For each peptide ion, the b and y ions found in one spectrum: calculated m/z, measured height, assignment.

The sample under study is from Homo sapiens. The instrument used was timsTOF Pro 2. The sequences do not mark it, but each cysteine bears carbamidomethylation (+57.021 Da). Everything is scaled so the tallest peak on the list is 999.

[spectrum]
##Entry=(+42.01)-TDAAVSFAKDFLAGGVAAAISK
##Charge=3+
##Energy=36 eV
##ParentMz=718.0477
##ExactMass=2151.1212
Ion m/z	intensity	Annotation
1308.6471	44	b12
1219.6681	84	y13
1195.5630	259	b11
1104.6411	191	y12
1048.4945	199	b10
1005.0388	92	y21^2
957.5728	243	y11
947.5253	96	y20^2
912.0067	123	y19^2
876.4882	52	y18^2
844.4887	518	y10
826.9540	498	y17^2
805.3727	52	b8
783.4379	131	y16^2
773.4516	999	y9
747.3672	48	b15^2
734.3356	88	b7
718.8564	139	b14^2
716.4301	362	y8
709.9037	494	y15^2
690.3457	84	b13^2
674.3852	239	y14^2
659.4086	326	y7
654.8271	251	b12^2
598.2852	139	b11^2
587.2672	187	b6
560.3402	911	y6
524.7509	40	b10^2
500.2351	263	b5
489.3031	290	y5
467.2375	183	b9^2
418.2660	350	y4
401.1667	923	b4
347.2289	271	y3
330.2080	119	y7^2
330.1296	744	b3
259.0925	111	b2
234.1448	466	y2

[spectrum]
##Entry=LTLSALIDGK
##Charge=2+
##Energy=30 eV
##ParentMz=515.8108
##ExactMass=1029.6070
Ion m/z	intensity	Annotation
917.5302	169	y9
816.4825	522	y8
703.3985	799	y7
616.3665	323	y6
599.3763	338	b6
545.3293	753	y5
432.2453	169	y4
319.1612	999	y3

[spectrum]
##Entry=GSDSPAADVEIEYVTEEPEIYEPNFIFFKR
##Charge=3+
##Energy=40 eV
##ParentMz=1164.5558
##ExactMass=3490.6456
Ion m/z	intensity	Annotation
1616.7899	175	y27^2
1573.2739	946	y26^2
1524.7474	386	y25^2
1489.2289	456	y24^2
1453.7103	386	y23^2
1433.6431	631	b14
1396.1969	350	y22^2
1346.6627	386	y21^2
1334.5747	193	b13
1225.5994	771	y19^2
1171.5114	543	b12
1079.5464	403	y17^2
1068.5989	193	y8
1042.4688	999	b11
979.4883	666	y15^2
850.4457	894	y13^2
800.3421	368	b9
701.2737	946	b8
680.8561	438	y10^2
599.3244	894	y9^2
586.2467	491	b7
534.8031	859	y8^2
515.2096	999	b6

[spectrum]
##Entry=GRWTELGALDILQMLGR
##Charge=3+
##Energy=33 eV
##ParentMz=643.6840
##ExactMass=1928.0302
Ion m/z	intensity	Annotation
1099.5531	323	b10
945.5186	154	y8
871.4421	400	b8
800.4050	830	b7
743.3835	169	b6
717.4076	999	y6
630.2994	323	b5
604.3235	722	y5
476.2650	446	y4

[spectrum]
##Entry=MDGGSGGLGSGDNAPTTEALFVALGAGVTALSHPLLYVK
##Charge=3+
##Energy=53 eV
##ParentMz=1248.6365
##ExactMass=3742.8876
Ion m/z	intensity	Annotation
1535.3164	403	y31^2
1397.8151	790	y13
1374.5591	483	b16
1284.7255	983	y25^2
1241.7252	548	y11
956.5564	983	y8
855.5011	387	y17^2
732.2981	322	b9
699.4112	983	y13^2
621.3663	999	y11^2
562.1926	725	b7
409.2445	193	y3

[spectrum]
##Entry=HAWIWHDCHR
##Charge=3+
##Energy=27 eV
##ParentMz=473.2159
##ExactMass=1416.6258
Ion m/z	intensity	Annotation
1023.4578	293	y7
910.3737	220	y6
724.2944	321	y5
605.2722	504	y8^2
587.2355	999	y4
508.2667	220	b4
472.2085	605	y3
455.6905	412	y6^2
395.1826	229	b3
362.6508	458	y5^2

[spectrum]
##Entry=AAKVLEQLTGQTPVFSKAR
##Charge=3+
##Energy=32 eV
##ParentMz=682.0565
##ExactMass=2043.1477
Ion m/z	intensity	Annotation
1240.6896	196	b12
1191.6481	410	y11
1139.6418	452	b11
1090.6003	418	y10
1033.5789	85	y9
1011.5833	410	b10
954.5619	85	b9
905.5203	521	y8
887.4965	282	y16^2
853.5142	470	b8
837.9623	495	y15^2
804.4727	999	y7
781.4203	188	y14^2
740.4301	444	b7
716.8990	94	y13^2
707.4199	324	y6
669.3748	273	b13^2
652.8697	333	y12^2
620.8484	341	b12^2
612.3715	205	b6
608.3515	418	y5
596.3276	726	y11^2
506.2953	350	b10^2
483.3289	230	b5
477.7846	580	b9^2
461.2831	418	y4
453.2638	452	y8^2
427.2607	512	b8^2
402.7400	658	y7^2
370.7187	478	b7^2
370.2449	563	b4
354.2136	85	y6^2
271.1765	290	b3

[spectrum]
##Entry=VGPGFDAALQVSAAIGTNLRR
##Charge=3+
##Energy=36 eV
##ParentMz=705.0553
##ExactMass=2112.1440
Ion m/z	intensity	Annotation
1285.7335	286	y12
1058.6066	61	y10
1007.5450	183	y20^2
979.0343	360	y19^2
930.5079	999	y18^2
901.9972	140	y17^2
900.5374	67	y8
829.5002	165	y7
828.4630	378	y16^2
770.9495	158	y15^2
735.4310	493	y14^2
716.4162	231	y6
699.9124	213	y13^2
659.3947	67	y5
643.3704	134	y12^2
579.3411	597	y11^2
529.8069	329	y10^2
486.2909	317	y9^2
458.2398	225	b5

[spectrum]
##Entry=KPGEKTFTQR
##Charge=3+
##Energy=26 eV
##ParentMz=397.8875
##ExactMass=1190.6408
Ion m/z	intensity	Annotation
966.5003	211	y8
909.4789	402	y7
780.4363	391	y6
652.3413	814	y5
551.2936	999	y4
540.3140	57	b5
532.2802	453	y9^2
483.7538	57	y8^2
412.2191	51	b4
404.2252	700	y3
303.1775	433	y2
283.1765	170	b3
226.1550	227	b2

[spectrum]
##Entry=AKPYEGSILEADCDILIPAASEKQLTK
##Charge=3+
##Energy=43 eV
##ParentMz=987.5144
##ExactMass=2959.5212
Ion m/z	intensity	Annotation
1549.6840	423	b14
1407.7151	729	b26^2
1381.2019	129	y25^2
1332.6755	623	y24^2
1298.7678	165	y12
1274.6263	118	b12
1185.6837	306	y11
1159.5994	294	b11
1114.5958	435	y20^2
1088.5623	294	b10
1072.5997	846	y10
1058.0537	341	y19^2
975.5469	259	y9
959.5197	141	b9
936.9904	141	y17^2
904.5098	129	y8
888.4296	494	b16^2
846.4356	811	b8
833.4727	435	y7
831.8876	623	b15^2
775.3456	470	b14^2
733.3515	141	b7
706.4296	388	y13^2
649.8876	458	y12^2
637.8168	282	b12^2
617.3981	247	y5
593.3455	717	y11^2
589.2980	247	b5
536.8035	999	y10^2
489.3031	235	y4
417.2400	858	y7^2
361.2445	517	y3
297.1921	423	b3
200.1394	494	b2

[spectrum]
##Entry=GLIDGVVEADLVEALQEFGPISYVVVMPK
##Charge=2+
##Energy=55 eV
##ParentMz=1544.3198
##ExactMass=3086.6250
Ion m/z	intensity	Annotation
1622.8635	489	b16
1381.7209	850	b14
1336.7334	234	y12
1189.6649	213	y11
1181.6412	999	b12
1132.6434	786	y10
1082.5729	723	b11
922.5067	213	y8
835.4746	957	y7
672.4113	999	y6
573.3429	468	y5
474.2745	234	y4
375.2061	680	y3
244.1656	680	y2

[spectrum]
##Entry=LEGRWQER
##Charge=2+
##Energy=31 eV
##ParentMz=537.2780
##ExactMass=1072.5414
Ion m/z	intensity	Annotation
899.4370	513	b7
774.4006	330	y5
770.3944	605	b6
642.3358	266	b5
618.2994	999	y4
456.2565	266	b4
432.2201	229	y3
304.1616	238	y2
300.1554	385	b3
243.1339	586	b2